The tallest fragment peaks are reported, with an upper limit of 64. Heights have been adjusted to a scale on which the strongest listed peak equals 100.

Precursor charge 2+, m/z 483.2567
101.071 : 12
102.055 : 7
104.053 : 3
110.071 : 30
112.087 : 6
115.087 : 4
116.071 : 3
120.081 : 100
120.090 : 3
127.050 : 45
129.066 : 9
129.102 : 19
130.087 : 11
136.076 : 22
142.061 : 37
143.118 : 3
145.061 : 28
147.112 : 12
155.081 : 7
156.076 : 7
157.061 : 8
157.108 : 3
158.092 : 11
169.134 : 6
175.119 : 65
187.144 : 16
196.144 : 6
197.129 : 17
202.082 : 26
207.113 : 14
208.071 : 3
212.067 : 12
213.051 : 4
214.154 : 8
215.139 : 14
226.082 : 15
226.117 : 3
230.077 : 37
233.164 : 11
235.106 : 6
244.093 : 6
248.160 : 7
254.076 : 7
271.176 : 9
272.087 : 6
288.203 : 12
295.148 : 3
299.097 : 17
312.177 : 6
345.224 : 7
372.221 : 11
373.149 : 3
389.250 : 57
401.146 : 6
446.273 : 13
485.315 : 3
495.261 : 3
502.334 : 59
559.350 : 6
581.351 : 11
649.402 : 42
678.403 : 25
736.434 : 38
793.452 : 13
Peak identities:
* 175.119 = y1
* 288.203 = y2
* 389.250 = y3
* 502.334 = y4
* 649.402 = y5
* 736.434 = y6
* 793.452 = y7
* 230.077 = b2
* 157.108 = y1-H2O
* 158.092 = y1-NH3
* 271.176 = y2-NH3
* 372.221 = y3-NH3
* 212.067 = b2-H2O
* 299.097 = b3-H2O
* 145.061 = a1
* 202.082 = a2
* 187.144 = int(IT-CO)
* 197.129 = int(IT-H2O)
* 207.113 = int(SF-CO)
* 215.139 = int(IT)
* 235.106 = int(SF)
* 112.087 = imm. R-NH3
* 120.081 = imm. F
Peptide call: D[Carbamidomethyl]GSFITLR, probability 65% or [Carbamidomethyl]-DGSFITLR, probability 25%
Protein match: Basic helix-loop-helix ARNT-like protein 1 (BMAL1, O00327)
Residues: 410-417
Taxon: Homo sapiens
Observed mass: 964.499 Da

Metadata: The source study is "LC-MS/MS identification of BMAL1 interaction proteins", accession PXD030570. Organism(s): Homo sapiens. The peptides come from proteins digested with trypsin. Instrument and fragmentation method: Q Exactive, HCD.